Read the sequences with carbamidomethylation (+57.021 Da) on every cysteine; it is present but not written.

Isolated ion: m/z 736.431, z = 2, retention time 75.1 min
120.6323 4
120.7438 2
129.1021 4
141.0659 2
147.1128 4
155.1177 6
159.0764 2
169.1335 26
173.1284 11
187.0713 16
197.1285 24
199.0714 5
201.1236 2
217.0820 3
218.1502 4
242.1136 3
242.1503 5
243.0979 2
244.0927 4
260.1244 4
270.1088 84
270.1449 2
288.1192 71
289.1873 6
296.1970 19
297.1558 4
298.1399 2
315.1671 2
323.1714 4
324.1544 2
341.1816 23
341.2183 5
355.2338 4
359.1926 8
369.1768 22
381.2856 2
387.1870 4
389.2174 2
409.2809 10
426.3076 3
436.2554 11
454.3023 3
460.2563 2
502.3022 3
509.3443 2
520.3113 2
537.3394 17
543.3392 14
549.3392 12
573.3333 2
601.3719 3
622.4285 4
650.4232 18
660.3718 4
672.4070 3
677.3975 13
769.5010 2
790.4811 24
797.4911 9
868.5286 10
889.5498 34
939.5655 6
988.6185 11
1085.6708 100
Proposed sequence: ADTVPVVLQLFAAK 99%
Modified residues: none
Molecular formula: C69H114N16O19
Calculated monoisotopic mass: 1470.8446 Da
Explained intensity: 83%
Backbone bonds with an ion: 12 of 13
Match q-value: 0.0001
Protein match: Glutamate--tRNA ligase (gltX, A0A857DG48)
Organism: Dehalobacter restrictus
Observed mass: 1470.847 Da
Order taken from the database: A1-D2
What each peak is: 129.1021 (y1-H2O), 147.1128 (y1), 159.0764 (a2), 169.1335 (internal VP-CO), 187.0713 (b2), 197.1285 (internal VP), 199.0714 (internal DT-H2O), 201.1236 (y2-NH3), 217.0820 (internal DT), 218.1502 (y2), 242.1503 (internal LQ), 260.1244 (a3), 270.1088 (b3-H2O), 288.1192 (b3), 289.1873 (y3), 296.1970 (internal VPV), 341.2183 (internal VLQ), 355.2338 (internal LQL), 359.1926 (a4), 369.1768 (b4-H2O), 387.1870 (b4), 389.2174 (internal QLF), 409.2809 (internal PVVL), 436.2554 (y4), 454.3023 (internal VLQL), 460.2563 (internal QLFA), 502.3022 (internal LQLF), 537.3394 (internal PVVLQ), 543.3392 (y10^2), 549.3392 (y5), 650.4232 (internal PVVLQL), 660.3718 (y6-NH3), 677.3975 (y6), 790.4811 (y7), 889.5498 (y8), 988.6185 (y9), 1085.6708 (y10)

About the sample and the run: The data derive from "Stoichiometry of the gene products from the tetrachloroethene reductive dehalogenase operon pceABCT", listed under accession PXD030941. The origin of the sample is Dehalobacter restrictus. Digestion was done with trypsin. Acquisition details: instrument Orbitrap Exploris 480, fragmentation HCD.